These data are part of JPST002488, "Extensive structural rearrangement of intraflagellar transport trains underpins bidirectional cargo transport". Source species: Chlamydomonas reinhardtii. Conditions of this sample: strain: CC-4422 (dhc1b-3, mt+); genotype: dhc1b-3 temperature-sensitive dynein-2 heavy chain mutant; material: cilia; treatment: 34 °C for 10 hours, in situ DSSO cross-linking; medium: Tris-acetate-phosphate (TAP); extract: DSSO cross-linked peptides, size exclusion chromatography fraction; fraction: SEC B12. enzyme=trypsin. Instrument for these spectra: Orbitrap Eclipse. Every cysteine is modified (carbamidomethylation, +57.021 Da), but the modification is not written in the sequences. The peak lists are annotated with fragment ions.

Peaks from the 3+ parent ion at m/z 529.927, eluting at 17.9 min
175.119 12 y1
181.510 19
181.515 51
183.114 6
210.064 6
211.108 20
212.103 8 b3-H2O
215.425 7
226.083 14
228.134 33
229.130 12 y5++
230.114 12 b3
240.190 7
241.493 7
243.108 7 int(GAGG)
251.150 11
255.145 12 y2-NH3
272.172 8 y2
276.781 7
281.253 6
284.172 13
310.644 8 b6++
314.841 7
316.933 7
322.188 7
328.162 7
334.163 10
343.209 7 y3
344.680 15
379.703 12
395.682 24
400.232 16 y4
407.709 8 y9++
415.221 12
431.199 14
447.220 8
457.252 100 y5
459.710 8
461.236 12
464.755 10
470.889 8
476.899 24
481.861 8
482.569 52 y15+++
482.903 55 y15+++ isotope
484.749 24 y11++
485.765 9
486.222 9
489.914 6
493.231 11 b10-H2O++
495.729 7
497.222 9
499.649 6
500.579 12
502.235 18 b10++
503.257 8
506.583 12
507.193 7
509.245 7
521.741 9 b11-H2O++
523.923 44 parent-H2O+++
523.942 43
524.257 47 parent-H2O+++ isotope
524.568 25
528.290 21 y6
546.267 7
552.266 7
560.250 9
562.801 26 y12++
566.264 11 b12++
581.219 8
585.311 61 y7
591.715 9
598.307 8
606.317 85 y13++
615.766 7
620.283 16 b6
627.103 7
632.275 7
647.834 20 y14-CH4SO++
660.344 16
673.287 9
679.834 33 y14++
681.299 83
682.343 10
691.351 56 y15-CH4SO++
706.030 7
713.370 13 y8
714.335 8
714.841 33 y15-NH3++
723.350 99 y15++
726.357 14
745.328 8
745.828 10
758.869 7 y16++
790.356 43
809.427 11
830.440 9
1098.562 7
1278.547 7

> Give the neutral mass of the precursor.
Applying (m/z − 1.00728) × 3 yields 1586.759 Da.

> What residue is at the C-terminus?
R, arginine.

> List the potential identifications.
AASM[+15.9949]SRPGTQGAGGAPR
Probability correct: 99%
Other possibilities: -